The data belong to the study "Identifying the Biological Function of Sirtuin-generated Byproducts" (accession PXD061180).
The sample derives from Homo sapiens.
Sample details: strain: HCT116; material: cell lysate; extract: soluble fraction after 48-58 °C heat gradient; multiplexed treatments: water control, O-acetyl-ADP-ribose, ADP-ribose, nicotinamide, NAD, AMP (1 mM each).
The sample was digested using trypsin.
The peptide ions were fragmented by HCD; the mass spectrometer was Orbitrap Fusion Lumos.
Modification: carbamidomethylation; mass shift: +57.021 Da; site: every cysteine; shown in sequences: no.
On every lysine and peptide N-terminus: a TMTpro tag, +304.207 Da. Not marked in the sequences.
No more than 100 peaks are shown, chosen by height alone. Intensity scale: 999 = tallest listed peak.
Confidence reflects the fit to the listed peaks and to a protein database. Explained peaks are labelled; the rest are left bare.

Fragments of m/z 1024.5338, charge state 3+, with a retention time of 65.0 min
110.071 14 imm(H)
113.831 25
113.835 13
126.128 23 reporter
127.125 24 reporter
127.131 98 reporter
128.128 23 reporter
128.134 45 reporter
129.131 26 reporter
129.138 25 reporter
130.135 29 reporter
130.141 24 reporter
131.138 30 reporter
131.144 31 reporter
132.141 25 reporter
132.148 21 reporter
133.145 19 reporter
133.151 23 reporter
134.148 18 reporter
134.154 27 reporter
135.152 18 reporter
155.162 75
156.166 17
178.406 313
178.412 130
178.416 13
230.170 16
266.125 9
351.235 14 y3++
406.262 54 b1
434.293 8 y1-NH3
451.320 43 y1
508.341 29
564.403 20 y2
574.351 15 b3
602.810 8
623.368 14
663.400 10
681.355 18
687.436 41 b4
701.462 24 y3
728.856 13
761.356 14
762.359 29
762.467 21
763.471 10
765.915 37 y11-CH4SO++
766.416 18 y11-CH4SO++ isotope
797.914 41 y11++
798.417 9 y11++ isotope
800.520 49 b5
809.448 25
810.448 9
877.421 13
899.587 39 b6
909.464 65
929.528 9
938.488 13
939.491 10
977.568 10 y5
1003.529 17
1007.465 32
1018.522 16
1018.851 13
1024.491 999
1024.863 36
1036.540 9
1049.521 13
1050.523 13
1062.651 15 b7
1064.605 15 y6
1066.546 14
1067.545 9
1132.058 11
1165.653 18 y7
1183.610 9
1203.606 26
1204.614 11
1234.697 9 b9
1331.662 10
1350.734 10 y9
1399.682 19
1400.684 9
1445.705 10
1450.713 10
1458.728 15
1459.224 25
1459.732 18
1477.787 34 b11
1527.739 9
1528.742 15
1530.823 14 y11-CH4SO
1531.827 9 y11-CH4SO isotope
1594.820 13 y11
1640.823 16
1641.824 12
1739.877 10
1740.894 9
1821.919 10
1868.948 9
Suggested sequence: TPALIVYGDQDPM[Oxidation]GQTSFEHLK, 0.99
Chemical formula: C125[13C]14H217N29[15N]4O42S | Theoretical neutral mass: 3070.5931 Da | Precursor mass error: -4.4 ppm | Share of listed intensity explained: 32% | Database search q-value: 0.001 | From protein: Putative protein-lysine deacylase ABHD14B (ABHD14B, Q96IU4)